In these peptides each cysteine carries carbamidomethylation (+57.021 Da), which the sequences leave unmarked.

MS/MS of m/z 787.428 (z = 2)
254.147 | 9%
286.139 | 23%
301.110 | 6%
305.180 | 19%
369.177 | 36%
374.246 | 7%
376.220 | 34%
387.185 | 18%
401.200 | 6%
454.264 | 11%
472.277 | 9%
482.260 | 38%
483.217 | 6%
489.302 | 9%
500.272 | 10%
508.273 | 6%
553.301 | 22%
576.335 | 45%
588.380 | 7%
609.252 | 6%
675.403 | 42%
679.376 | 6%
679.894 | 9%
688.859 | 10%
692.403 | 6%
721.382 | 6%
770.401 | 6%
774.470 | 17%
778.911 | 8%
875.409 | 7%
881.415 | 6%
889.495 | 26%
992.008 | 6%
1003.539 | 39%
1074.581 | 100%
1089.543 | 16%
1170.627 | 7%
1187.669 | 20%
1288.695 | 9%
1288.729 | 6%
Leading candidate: no confident match
Measured neutral mass: 1572.841 Da

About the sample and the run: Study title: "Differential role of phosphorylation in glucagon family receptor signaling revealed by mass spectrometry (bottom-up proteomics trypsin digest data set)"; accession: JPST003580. Sample species: Homo sapiens. The sample: strain: FreeStyle 293-F; material: cells; treatment: vehicle (DMSO); time: 10 min. The proteins had been digested by trypsin.